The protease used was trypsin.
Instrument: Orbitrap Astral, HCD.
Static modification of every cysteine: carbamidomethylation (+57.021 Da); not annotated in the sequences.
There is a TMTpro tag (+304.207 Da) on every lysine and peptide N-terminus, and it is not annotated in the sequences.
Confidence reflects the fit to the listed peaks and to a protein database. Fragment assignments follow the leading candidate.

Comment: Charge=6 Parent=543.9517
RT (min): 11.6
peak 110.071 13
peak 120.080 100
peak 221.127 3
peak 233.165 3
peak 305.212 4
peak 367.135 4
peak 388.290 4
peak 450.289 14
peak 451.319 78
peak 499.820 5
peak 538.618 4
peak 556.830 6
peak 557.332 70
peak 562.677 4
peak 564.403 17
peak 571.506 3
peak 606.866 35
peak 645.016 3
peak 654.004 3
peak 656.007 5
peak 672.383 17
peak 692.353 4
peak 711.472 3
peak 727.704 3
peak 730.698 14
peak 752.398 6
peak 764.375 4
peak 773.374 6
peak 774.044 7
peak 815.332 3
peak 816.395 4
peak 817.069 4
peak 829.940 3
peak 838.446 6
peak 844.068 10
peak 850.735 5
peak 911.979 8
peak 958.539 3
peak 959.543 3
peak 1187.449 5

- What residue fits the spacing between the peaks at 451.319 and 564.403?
  Peak-to-peak difference 113.084; matches leucine or isoleucine (L/I), residue mass 113.084.

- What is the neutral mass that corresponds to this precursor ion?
  3257.667 Da, i.e. (m/z − 1.00728) × 6.

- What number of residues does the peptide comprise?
  22 residues.

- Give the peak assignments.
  [(120.080, "immonium F"), (451.319, "y1+"), (557.332, "b7++"), (606.866, "b8++"), (564.403, "y2+"), (672.383, "b9++"), (450.289, "b5++"), (110.071, "immonium H"), (911.979, "b13++"), (773.374, "b17+++"), (752.398, "b10++"), (838.446, "b12++"), (499.820, "b6++"), (692.353, "b15+++"), (816.395, "b18+++"), (305.212, "intact tag"), (367.135, "int HDN"), (711.472, "y3+"), (654.004, "b14+++"), (829.940, "b12-NH3++")]

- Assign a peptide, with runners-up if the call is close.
  LVRPEVDVMCTAFHDNEETFLK, very strong